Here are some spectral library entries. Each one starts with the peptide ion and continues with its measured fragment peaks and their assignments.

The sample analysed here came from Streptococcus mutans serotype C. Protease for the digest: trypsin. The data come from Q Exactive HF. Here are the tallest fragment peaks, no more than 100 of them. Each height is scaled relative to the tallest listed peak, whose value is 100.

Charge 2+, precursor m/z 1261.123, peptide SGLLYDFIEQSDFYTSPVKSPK
244.166 ... 15 <y2>; 258.144 ... 77 <b3>; 303.641 ... 20; 303.684 ... 100; 331.198 ... 15 <y3>; 371.231 ... 11 <b4>; 376.182 ... 11; 631.315 ... 17 <b6-H2O>; 655.412 ... 40 <y6>; 742.443 ... 19 <y7>;
843.501 ... 32 <y8>; 1153.604 ... 13 <y10>; 1355.682 ... 16 <y12>; 1356.666 ... 18; 1484.746 ... 14; 1612.759 ... 54 <y14>; 1725.847 ... 19 <y15>; 1987.966 ... 17 <y17>; 1988.932 ... 16
Reliability: almost certain

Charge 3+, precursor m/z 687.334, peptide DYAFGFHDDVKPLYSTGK
143.119 ... 12; 146.060 ... 4; 147.113 ... 12 <y1>; 161.609 ... 3; 166.573 ... 3; 171.113 ... 29; 175.119 ... 12; 183.150 ... 16; 191.082 ... 4; 200.140 ... 3;
201.123 ... 5; 204.134 ... 5 <y2>; 211.144 ... 6; 226.119 ... 7; 229.118 ... 20; 233.091 ... 5; 234.145 ... 4; 235.143 ... 32; 251.102 ... 100 <a2>; 251.128 ... 5;
253.095 ... 3; 263.138 ... 5; 270.182 ... 12; 279.096 ... 37 <b2>; 284.171 ... 4; 290.097 ... 4; 305.182 ... 4 <y3>; 329.185 ... 3; 335.190 ... 19; 336.119 ... 17;
342.201 ... 4; 343.200 ... 3 <internal DVK>; 350.134 ... 12 <b3>; 383.214 ... 3 <y7(2+)>; 392.215 ... 6 <y4>; 399.223 ... 12; 413.239 ... 5; 448.277 ... 20; 461.234 ... 5; 484.279 ... 4;
555.277 ... 11 <y5>; 556.267 ... 4; 563.304 ... 15; 634.338 ... 20; 671.267 ... 4; 680.349 ... 5 <y12(2+)>; 718.408 ... 5; 719.281 ... 5; 721.391 ... 5; 733.409 ... 5;
743.372 ... 4; 753.878 ... 5 <y13(2+)>; 765.414 ... 54 <y7>; 782.394 ... 18 <y14(2+)>; 790.442 ... 36; 791.431 ... 14; 815.425 ... 4; 818.346 ... 5; 832.423 ... 4; 833.431 ... 13;
855.921 ... 6 <y15(2+)>; 856.444 ... 11; 861.470 ... 25; 889.375 ... 10; 891.442 ... 13 <y16(2+)>; 893.503 ... 5 <y8>; 920.477 ... 5; 953.513 ... 11; 968.515 ... 5; 974.543 ... 11;
1068.406 ... 6 <b9>; 1103.590 ... 10; 1107.611 ... 4 <y10>; 1130.558 ... 4; 1202.653 ... 4; 1222.624 ... 18 <y11>; 1239.617 ... 5; 1339.687 ... 4
Reliability: almost certain

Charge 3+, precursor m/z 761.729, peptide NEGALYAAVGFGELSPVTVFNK
157.133 ... 20; 159.092 ... 14; 161.092 ... 13; 166.086 ... 21; 169.133 ... 19; 171.076 ... 71; 171.113 ... 5; 173.129 ... 11; 177.102 ... 10; 185.129 ... 11;
185.165 ... 19; 186.124 ... 5; 187.071 ... 22; 189.087 ... 19; 197.129 ... 13; 200.140 ... 9; 201.123 ... 23; 203.086 ... 5; 204.135 ... 12; 205.098 ... 16;
211.145 ... 6; 213.160 ... 10; 214.119 ... 15; 216.098 ... 13 <a2>; 226.082 ... 5 <b2-H2O>; 226.119 ... 10; 228.135 ... 5 <internal AVG>; 237.124 ... 5; 240.135 ... 16; 242.114 ... 95;
244.093 ... 26 <b2>; 244.130 ... 12 <y2-NH3>; 258.146 ... 12; 260.124 ... 66; 261.157 ... 19 <y2>; 262.120 ... 16 <internal GFG>; 280.165 ... 22 <internal LSP-H2O>; 282.183 ... 5; 291.166 ... 21; 298.177 ... 14 <internal LSP>;
300.156 ... 5 <internal GEL>; 301.114 ... 26 <b3>; 303.656 ... 22; 303.698 ... 8; 306.146 ... 5 <internal YAA>; 327.203 ... 5; 329.220 ... 9; 334.140 ... 10 <internal FGE>; 339.204 ... 9; 341.182 ... 6;
345.214 ... 29; 357.213 ... 16; 362.203 ... 23; 372.149 ... 22 <b4>; 373.209 ... 25; 379.236 ... 11; 397.247 ... 10 <internal LSPV>; 402.735 ... 15 <y7(2+)>; 408.225 ... 46 <y3>; 466.267 ... 12;
477.230 ... 22; 485.238 ... 11 <b5>; 507.293 ... 14 <y4>; 510.305 ... 5; 553.298 ... 5; 567.312 ... 6 <y10(2+)>; 584.336 ... 12; 590.319 ... 12 <y5-H2O>; 608.342 ... 39 <y5>; 638.399 ... 5;
683.418 ... 9; 702.309 ... 16 <b7-NH3>; 719.336 ... 11 <b7>; 727.255 ... 5; 773.351 ... 24 <b8-NH3>; 776.394 ... 24; 787.417 ... 5; 790.367 ... 18 <b8>; 804.461 ... 91 <y7>; 872.417 ... 11 <b9-NH3>;
877.510 ... 9; 889.454 ... 17 <b9>; 891.491 ... 65 <y8>; 906.020 ... 24; 906.525 ... 30; 946.465 ... 11 <b10>; 955.566 ... 24; 956.056 ... 36; 1004.584 ... 22 <y9>; 1005.567 ... 5;
1012.588 ... 5; 1081.594 ... 6; 1099.614 ... 100; 1190.634 ... 26 <y11>; 1227.714 ... 41; 1229.705 ... 12; 1340.793 ... 10; 1395.740 ... 6; 1437.812 ... 5; 1454.835 ... 25
Reliability: almost certain